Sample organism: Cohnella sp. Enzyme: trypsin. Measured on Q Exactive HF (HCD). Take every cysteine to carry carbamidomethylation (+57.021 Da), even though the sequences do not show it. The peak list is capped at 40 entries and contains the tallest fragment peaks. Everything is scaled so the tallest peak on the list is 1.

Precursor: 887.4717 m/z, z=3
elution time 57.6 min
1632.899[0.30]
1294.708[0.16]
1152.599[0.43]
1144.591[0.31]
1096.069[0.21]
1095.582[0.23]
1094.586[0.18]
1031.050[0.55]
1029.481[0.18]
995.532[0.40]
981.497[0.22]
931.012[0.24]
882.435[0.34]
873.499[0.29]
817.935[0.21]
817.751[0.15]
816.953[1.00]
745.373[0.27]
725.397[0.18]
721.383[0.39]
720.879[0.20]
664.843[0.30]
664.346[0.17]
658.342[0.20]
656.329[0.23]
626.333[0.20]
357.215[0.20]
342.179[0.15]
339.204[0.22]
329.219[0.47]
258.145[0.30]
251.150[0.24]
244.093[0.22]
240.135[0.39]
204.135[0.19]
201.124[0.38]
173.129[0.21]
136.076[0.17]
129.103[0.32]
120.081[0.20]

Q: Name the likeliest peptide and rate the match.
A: VTGVNEAEDIPLQSILVHSPVEEGK [0.99]

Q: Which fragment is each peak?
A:
816.953  y15++
1031.050  y19++
329.219  a4
1152.599  y21++
995.532  y18++
240.135  b3-H2O
201.124  b2
882.435  y8
129.103  y1-H2O
1632.899  y15
258.145  b3
873.499  y16++
745.373  y7
931.012  y17++
1095.582  y20++
339.204  b4-H2O
981.497  y9
244.093  int NE
173.129  a2
357.215  b4
658.342  y6
204.135  y2
1094.586  y10
1294.708  y12

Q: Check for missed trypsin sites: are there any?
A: No.